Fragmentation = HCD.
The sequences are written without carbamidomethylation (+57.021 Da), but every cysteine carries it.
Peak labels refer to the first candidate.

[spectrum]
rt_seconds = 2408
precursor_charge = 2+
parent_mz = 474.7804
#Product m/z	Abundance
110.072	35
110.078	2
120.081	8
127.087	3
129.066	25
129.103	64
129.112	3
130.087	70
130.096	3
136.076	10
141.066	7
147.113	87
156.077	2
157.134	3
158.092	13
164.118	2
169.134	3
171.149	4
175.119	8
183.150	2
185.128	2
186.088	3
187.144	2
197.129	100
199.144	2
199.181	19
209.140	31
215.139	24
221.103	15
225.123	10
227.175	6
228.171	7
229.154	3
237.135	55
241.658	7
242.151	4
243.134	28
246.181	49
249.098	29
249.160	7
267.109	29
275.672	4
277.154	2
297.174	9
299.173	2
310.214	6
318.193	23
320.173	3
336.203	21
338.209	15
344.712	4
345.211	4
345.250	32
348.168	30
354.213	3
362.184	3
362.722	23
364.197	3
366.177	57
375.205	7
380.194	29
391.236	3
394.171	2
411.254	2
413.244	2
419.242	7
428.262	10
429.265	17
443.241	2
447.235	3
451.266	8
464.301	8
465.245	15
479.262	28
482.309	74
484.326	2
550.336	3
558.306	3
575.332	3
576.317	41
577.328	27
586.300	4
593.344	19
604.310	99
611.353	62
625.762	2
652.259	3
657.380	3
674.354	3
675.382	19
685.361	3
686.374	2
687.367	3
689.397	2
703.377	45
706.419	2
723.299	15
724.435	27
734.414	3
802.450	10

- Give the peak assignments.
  [(147.113, "y1 +K"), (246.181, "y2 +V"), (345.250, "y3 +V"), (482.309, "y4 +H"), (241.658, "y4 2+"), (611.353, "y5 +E"), (724.435, "y6 +L"), (362.722, "y6 2+"), (225.123, "b2 +(pyro)-QI"), (338.209, "b3 +L"), (604.310, "b5 +EH"), (703.377, "b6 +V"), (802.450, "b7 +V"), (129.103, "y1-H2O"), (130.087, "y1-NH3"), (228.171, "y2-H2O"), (229.154, "y2-NH3"), (464.301, "y4-H2O"), (593.344, "y5-H2O"), (297.174, "y5-H2O 2+"), (706.419, "y6-H2O"), (586.300, "b5-H2O"), (197.129, "a2"), (310.214, "a3"), (576.317, "a5"), (675.382, "a6"), (171.149, "int VV-CO"), (199.144, "int VV"), (199.181, "int IL-CO"), (209.140, "int HV-CO"), (215.139, "int LE-CO"), (227.175, "int IL"), (237.135, "int HV"), (243.134, "int LE"), (249.098, "int EH-H2O"), (267.109, "int EH"), (336.203, "int HVV"), (348.168, "int EHV-H2O"), (362.184, "int LEH-H2O"), (366.177, "int EHV"), (380.194, "int LEH"), (465.245, "int EHVV"), (479.262, "int LEHV"), (110.072, "imm. H")]

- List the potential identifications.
  (pyro)-QILEHVVK
ID confidence: near certain, 99%

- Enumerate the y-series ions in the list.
  y1, y2, y3, y4, y5 and y6.

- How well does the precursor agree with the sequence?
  +2.3 ppm, based on a calculated m/z of 474.7793.

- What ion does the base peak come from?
  m/z 197.129 is assigned as a2, that is, the first 2 residues (QI), charge 1+, minus CO.